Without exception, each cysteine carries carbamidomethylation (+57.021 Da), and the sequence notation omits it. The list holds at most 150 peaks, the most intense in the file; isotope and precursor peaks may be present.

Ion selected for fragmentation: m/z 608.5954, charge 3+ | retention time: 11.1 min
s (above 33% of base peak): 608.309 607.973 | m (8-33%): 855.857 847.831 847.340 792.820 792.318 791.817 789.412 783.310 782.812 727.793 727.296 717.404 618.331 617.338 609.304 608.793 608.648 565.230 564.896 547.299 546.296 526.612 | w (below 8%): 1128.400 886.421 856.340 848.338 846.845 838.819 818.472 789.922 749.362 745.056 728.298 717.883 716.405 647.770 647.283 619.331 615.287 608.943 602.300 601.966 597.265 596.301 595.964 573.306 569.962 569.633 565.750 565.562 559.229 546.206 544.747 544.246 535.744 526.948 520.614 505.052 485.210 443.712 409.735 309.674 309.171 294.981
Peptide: IQECYEDHMAEKDR
Confidence: confident
Close rivals: none
PTMs: only the fixed ones
Formula: C74H114N22O28S2
Calculated monoisotopic mass: 1822.7614 Da
Precursor mass error: +1.6 ppm
Explained intensity: 27%
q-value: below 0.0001
Organism: Myxococcus xanthus
Stretches of unproven order: E6-D7, M9-R14
Interpreted peaks:
y7++: 443.712
y9++: 565.750
y10++: 647.283
y11++: 727.296
y11++ M+1: 727.793
y11++ M+2: 728.298
y6+: 749.362
y12-H2O++: 782.812
y12-H2O++ M+1: 783.310
y12++: 791.817
y12++ M+1: 792.318
y12++ M+2: 792.820
y13-H2O++: 846.845
y13-NH3++: 847.340
y13++: 855.857
y7+: 886.421

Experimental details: Taxon: Myxococcus xanthus DK 1622. The sample: strain: DK1622 background; material: cells. Protease used: trypsin. Recorded with HCD fragmentation (instrument: Orbitrap Exploris 480).